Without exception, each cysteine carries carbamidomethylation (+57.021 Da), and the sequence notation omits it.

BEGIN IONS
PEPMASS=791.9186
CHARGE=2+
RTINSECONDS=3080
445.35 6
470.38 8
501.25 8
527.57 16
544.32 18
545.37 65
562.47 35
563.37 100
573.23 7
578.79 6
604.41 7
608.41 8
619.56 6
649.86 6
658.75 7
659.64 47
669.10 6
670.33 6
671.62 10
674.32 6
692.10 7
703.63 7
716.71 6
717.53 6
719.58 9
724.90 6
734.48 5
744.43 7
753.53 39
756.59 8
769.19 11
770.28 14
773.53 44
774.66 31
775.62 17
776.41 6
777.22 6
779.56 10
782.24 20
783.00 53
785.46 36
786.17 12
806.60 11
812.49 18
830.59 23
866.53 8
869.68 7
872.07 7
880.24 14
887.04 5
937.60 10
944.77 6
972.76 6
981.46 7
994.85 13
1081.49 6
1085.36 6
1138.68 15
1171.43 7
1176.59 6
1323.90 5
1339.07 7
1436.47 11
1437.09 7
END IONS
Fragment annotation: 753.53 = y6, 866.53 = y7, 937.60 = y8, 994.85 = y9, 1081.49 = y10, 1138.68 = y11, 619.56 = y12^2+, 669.10 = y13^2+, 445.35 = b4, 717.53 = b8, 830.59 = b9, 1176.59 = b12, 1323.90 = b13, 812.49 = b9-H2O, 869.68 = b10-H2O, 783.00 = precursor-H2O^2+
Proposed sequence: VFVVGSGALGCEFLK
Posterior probability: 0.99
Other candidates: none close
Elemental formula: C73H115N17O20S
Calculated monoisotopic mass: 1581.8225 Da
Precursor error: +0.1 ppm
Share of listed intensity explained: 24%
Bonds covered: 10 of 14
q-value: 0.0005
Order taken from the database: V1-F2, G10-E12, L14-K15

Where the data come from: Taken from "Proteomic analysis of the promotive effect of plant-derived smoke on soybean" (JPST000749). Sample details: organism: Glycine max (soybean). Proteins were subjected to digestion with trypsin. Instrument used: LTQ Orbitrap. Fragment masses are of low resolution, good to about 0.5 m/z.